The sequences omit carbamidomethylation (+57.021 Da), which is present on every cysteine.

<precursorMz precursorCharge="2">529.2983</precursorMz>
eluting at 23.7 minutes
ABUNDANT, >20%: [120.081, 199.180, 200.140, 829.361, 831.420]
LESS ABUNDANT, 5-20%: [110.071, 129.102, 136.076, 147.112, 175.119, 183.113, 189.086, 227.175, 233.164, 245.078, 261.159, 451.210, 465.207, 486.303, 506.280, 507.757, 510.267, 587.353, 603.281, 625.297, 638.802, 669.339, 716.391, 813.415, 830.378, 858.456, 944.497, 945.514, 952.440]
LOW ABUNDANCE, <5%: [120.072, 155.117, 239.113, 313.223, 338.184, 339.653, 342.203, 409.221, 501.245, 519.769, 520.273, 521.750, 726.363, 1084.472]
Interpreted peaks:
ion	m/z
y1	175.119
a2	199.180
b2	227.175
int(DE)	245.078
b3	342.203
y4	486.303
y5	587.353
b6	669.339
y6	716.391
y7-H2O	813.415
y7	831.420
y8	944.497
ID: IIDETPLTR
Estimated probability: 99%
Chemical formula: C46H80N12O16
Intensity explained: 49%
Bond coverage: 7 of 8
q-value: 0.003
Source protein: Transcription initiation factor TFIID subunit 2 (TAF2, Q6P1X5)
Residues: 335-343
Observed mass: 1056.582 Da
Cleavage: one end was not made by the enzyme
Order not shown by the fragments: L7-T8

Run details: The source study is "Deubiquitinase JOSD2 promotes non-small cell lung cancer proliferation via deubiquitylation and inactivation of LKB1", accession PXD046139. Sample species: Homo sapiens. Recorded for this sample: material: cell lysate affinity pull-down. The protease here was trypsin. The peptide ions were fragmented by HCD; the mass spectrometer was Q Exactive Plus.